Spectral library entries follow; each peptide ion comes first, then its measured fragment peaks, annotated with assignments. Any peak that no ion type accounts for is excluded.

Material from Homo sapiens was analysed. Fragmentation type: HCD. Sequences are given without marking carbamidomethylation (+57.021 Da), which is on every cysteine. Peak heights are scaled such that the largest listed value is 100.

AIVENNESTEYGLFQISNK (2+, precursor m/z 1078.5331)
```
101.07[8] = immonium Q,
102.06[6] = immonium E,
120.08[28] = immonium F,
129.10[40] = y1-18,
130.09[11] = y1-17,
136.08[27] = immonium Y,
147.11[26] = y1,
157.13[63] = a2,
185.13[100] = b2,
185.16[6] = internal-IV-28,
201.12[18] = internal-IS,
202.08[8] = internal-SN,
213.16[6] = internal-IV,
216.10[8] = internal-EN-28,
226.08[12] = internal-EN-18,
229.09[13] = internal-NN,
229.12[29] = internal-VE,
242.15[10] = internal-QI,
244.09[28] = internal-EN,
244.13[10] = y2-17,
261.16[29] = y2,
276.13[22] = internal-FQ,
284.20[31] = b3,
315.17[6] = internal-ISN,
318.18[6] = internal-GLF,
331.16[8] = y3-17,
334.18[6] = internal-YGL,
343.16[10] = internal-VEN,
348.19[86] = y3,
358.14[19] = internal-ENN,
389.22[9] = internal-LFQ,
413.24[6] = b4,
446.24[8] = internal-GLFQ,
457.21[7] = internal-VENN,
461.27[43] = y4,
487.18[6] = internal-ENNE,
571.33[9] = y5-18,
572.31[24] = y5-17,
589.33[35] = y5,
624.30[12] = b6-17,
641.33[6] = b6,
736.40[45] = y6,
753.34[10] = b7-17,
770.37[7] = b7,
839.39[6] = b8-18,
849.50[13] = y7,
889.47[5] = y8-17,
906.51[47] = y8,
1052.53[6] = y9-17,
1069.57[35] = y9,
1198.62[20] = y10,
1299.65[16] = y11,
1368.66[5] = y12-18,
1386.69[29] = y12,
1515.75[9] = y13,
1629.76[6] = y14
```
How sure: 0.99